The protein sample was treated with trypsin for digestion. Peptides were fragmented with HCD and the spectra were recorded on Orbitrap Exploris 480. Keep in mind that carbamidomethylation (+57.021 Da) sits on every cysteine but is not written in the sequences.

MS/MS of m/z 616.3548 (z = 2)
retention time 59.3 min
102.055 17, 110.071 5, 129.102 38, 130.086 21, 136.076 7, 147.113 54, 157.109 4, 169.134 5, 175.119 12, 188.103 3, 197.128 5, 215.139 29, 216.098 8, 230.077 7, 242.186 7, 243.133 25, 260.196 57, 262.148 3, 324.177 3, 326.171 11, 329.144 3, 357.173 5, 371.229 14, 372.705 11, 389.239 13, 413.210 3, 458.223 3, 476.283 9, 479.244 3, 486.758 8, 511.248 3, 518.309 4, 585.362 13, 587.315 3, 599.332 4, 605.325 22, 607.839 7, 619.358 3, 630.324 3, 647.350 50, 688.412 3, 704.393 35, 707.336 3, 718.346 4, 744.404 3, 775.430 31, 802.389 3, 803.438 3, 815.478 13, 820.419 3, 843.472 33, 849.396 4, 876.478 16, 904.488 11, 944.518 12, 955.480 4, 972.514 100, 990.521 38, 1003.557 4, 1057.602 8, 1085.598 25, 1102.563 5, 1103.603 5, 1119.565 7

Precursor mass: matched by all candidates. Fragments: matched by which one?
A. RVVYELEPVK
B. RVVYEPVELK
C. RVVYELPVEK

B

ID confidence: 99%
Ions assigned: 102.055 [imm(E)] | 129.102 [y1-H2O+] | 130.086 [y1-NH3+] | 136.076 [imm(Y)] | 147.113 [y1+] | 169.134 [PV-CO internal] | 197.128 [PV internal] | 242.186 [y2-H2O+] | 260.196 [y2+] | 324.177 [b5++] | 326.171 [EPV internal] | 371.229 [y3-H2O+] | 372.705 [b6++] | 389.239 [y3+] | 486.758 [b8++] | 518.309 [b4+] | 585.362 [y5+] | 607.839 [precursor-NH3++] | 619.358 [a5+] | 630.324 [b5-NH3+] | 647.350 [b5+] | 744.404 [b6+] | 815.478 [a7+] | 843.472 [b7+] | 944.518 [a8+] | 955.480 [b8-NH3+] | 972.514 [b8+] | 1057.602 [y9-H2O+] | 1085.598 [b9+]
Likely interfering peptide: LENTAVETLSR (2+), giving 175.119 [y1+] | 243.133 [b2+] | 262.148 [y2+] | 458.223 [b4+] | 476.283 [y4+] | 605.325 [y5+] | 704.393 [y6+] | 775.430 [y7+] | 876.478 [y8+] | 990.521 [y9+] | 1119.565 [y10+]